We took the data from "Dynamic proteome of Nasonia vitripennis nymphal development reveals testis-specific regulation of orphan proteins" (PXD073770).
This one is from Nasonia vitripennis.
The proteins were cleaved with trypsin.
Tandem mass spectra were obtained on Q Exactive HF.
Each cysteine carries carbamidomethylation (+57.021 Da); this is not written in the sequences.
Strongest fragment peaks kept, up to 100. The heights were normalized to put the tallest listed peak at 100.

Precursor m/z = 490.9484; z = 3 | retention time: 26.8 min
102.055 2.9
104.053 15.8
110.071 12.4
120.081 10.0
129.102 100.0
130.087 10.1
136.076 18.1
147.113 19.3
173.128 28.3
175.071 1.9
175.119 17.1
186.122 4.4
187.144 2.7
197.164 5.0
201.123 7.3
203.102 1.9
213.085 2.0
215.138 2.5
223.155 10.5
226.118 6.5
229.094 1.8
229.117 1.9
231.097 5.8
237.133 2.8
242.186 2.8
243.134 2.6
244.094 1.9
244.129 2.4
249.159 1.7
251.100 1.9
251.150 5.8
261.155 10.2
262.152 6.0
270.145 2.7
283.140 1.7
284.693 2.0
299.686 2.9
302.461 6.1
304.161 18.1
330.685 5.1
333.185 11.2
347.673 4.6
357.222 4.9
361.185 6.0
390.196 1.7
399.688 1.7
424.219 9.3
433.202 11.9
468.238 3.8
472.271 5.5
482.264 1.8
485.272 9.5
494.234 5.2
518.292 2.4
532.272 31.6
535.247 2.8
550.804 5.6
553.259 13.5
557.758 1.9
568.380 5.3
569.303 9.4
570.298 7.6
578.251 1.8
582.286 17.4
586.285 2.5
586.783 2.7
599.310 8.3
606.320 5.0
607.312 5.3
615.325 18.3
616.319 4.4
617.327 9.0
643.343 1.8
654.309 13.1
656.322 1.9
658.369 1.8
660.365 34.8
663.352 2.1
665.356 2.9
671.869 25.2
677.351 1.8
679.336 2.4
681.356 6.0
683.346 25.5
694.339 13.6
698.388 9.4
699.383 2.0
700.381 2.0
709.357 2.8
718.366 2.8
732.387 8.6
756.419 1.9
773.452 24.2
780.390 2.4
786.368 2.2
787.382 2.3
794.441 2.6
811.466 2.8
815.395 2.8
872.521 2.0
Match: KLENNVLKVEER, confident, 99%
Modified residues: none
Chemical formula: C63H111N19O21
Calculated mass: 1469.8202 Da
Precursor mass error: +2.2 ppm
Backbone bonds with an ion: 11 of 11
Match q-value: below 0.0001
Organism: Nasonia vitripennis
Residues the ladder does not order: none
Labelled peaks:
* 102.055 = E immonium
* 175.119 = y1
* 242.186 = b2
* 304.161 = y2
* 330.685 = y5 2+
* 433.202 = y3
* 485.272 = b4
* 532.272 = y4
* 550.804 = y9 2+
* 582.286 = b5-NH3
* 599.310 = b5
* 606.320 = y10-H2O 2+
* 615.325 = y10 2+
* 643.343 = y5-NH3
* 660.365 = y5
* 663.352 = y11-NH3 2+
* 671.869 = y11 2+
* 681.356 = b6-NH3
* 698.388 = b6
* 756.419 = y6-NH3
* 773.452 = y6
* 794.441 = b7-NH3
* 811.466 = b7
* 872.521 = y7
Likely also present: SIRPDNMTEYNK/3 at m/z 489.90, with y1 147.113, b2 201.123, y2 261.155, b3 357.222, y3 424.219, y4 553.259, b5 569.303, y5 654.309, b6 683.346